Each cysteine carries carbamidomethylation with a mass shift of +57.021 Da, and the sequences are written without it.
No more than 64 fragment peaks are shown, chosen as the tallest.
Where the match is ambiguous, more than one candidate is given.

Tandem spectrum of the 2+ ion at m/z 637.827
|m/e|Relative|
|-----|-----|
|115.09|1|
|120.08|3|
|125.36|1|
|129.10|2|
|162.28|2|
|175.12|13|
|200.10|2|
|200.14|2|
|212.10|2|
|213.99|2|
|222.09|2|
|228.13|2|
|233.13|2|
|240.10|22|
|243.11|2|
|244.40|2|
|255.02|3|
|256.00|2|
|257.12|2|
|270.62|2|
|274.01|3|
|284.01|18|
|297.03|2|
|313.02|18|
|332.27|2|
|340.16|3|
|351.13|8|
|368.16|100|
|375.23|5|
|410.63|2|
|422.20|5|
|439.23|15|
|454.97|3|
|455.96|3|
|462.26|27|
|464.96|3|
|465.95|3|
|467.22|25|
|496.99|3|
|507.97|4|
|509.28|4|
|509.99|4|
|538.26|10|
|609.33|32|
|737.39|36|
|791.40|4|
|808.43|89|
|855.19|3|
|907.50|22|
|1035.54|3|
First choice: [-17.0265]-QQQVAQFSTVR
Est. probability: 99%
Molecular formula: C55H87N17O18
Share of listed intensity explained: 81%
Organism: Homo sapiens
Order taken from the database: Q1-Q2, T9-V10
Fragment matches: 120.08 is imm. F | 175.12 is y1 | 200.10 is internal-AQ | 200.14 is internal-QV-28 | 212.10 is a2 | 222.09 is b2-18 | 228.13 is internal-QV | 240.10 is b2 | 257.12 is internal-QQ | 340.16 is a3 | 351.13 is b3-17 | 368.16 is b3 | 375.23 is y3 | 439.23 is a4 | 462.26 is y4 | 467.22 is b4 | 509.28 is y9-18^2 | 538.26 is b5 | 609.33 is y5 | 737.39 is y6 | 791.40 is y7-17 | 808.43 is y7 | 907.50 is y8

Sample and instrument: The sample under study is from Homo sapiens. Note that fragmentation was by HCD.